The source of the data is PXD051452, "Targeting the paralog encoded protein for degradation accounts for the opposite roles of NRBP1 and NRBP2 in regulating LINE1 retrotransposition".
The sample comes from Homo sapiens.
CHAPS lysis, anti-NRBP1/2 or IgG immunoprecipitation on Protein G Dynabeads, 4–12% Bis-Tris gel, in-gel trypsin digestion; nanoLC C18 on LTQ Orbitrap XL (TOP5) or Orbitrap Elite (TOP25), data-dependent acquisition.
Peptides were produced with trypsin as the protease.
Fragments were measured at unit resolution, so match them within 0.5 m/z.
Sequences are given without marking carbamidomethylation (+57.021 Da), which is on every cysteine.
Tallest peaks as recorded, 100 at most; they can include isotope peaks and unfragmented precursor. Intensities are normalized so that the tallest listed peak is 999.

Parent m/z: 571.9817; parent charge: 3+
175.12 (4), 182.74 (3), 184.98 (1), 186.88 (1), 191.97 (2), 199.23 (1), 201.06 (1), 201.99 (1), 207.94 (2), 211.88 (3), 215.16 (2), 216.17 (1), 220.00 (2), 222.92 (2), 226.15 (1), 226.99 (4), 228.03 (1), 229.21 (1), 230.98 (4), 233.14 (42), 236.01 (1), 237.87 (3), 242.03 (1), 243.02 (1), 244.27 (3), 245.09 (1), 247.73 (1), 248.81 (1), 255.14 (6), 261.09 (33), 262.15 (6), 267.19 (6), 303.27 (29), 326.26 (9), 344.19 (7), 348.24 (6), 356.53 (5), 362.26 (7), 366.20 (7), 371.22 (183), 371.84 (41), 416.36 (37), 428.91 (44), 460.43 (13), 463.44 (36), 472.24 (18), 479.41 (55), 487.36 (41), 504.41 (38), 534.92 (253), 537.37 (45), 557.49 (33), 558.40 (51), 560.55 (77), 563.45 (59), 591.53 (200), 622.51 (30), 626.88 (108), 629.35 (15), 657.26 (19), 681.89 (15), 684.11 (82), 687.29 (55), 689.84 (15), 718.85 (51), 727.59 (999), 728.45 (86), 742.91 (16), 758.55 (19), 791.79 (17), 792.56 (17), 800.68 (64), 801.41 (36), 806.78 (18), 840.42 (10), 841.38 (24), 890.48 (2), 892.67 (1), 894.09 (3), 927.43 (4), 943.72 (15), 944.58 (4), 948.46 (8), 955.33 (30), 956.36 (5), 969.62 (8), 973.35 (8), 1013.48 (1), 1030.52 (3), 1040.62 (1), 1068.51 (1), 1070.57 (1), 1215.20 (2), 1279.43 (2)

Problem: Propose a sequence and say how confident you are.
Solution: IFSNALPDDLRSPIR, high

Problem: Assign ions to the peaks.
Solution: y_6(2+) = 371.22, y_7(2+) = 428.91, y_10(2+) = 591.53, y_11(2+) = 626.88, y_12(2+) = 684.11, y_13(2+) = 727.59, y_14(2+) = 801.41, b_2 = 261.09, b_9(2+) = 487.36, b_8-NH3 = 841.38, a_2 = 233.14, y_9(2+) or b_10-H2O(2+) = 534.92

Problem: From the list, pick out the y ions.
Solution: y6, y7, y10, y11, y12, y13 and y14.